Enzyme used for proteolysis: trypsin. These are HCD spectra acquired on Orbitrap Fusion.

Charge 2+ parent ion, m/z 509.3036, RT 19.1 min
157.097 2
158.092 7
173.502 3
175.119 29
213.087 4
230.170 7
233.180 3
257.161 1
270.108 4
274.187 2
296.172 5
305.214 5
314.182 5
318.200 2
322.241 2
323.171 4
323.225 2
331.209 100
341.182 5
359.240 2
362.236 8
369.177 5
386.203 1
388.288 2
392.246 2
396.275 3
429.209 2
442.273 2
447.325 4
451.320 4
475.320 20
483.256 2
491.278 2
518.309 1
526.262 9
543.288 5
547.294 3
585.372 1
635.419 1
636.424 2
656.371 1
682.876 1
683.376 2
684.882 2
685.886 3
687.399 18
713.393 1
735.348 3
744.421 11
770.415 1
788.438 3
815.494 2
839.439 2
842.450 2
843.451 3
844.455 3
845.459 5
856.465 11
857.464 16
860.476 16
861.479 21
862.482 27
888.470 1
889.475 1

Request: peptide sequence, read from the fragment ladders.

The precursor appears at m/z 509.3036 with charge 2+; its neutral mass is 1016.593 Da.

y series, reading in from the C-terminus, initial value water plus a proton (19.018):
y1 175.119: +156.101 = R
y2 274.187: +99.068 = V
y3 331.209: +57.022 = G
y5 543.288: +212.079 = possibly D + P (order not shown)
y6 656.371: +113.083 = L/I
Last y ion to MH+: 361.23 = G with the terminal +304.21

b ladder (N-terminus first), start = proton (1.007):
b1 362.236: +361.229 = G with the terminal +304.21
b2 475.320: +113.084 = L/I
b4 687.399: +212.079 = possibly D + P (order not shown)
b5 744.421: +57.022 = G
Gap between the last b ion and the whole peptide (MH+, less water): 255.17 = possibly R + V (order not shown)

Reading, N- to C-terminus: [TMTpro]-GL(212.079 Da)GVR (unresolved stretches are given as masses). Any L could be I.

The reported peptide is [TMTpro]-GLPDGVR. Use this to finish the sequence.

212.079: PD, 212.080 by calculation
Whole peptide: calculated 1016.594 Da, measured 1016.593.

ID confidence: 0.95
What each peak is:
157.097 → internal GV
158.092 → y1-NH3
175.119 → y1
213.087 → internal PD
257.161 → y2-NH3
270.108 → internal PDG
274.187 → y2
305.214 → cleaved tag
314.182 → y3-NH3
331.209 → y3
362.236 → b1
369.177 → internal PDGV
429.209 → y4-NH3
447.325 → a2
475.320 → b2
526.262 → y5-NH3
543.288 → y5
656.371 → y6
687.399 → b4
744.421 → b5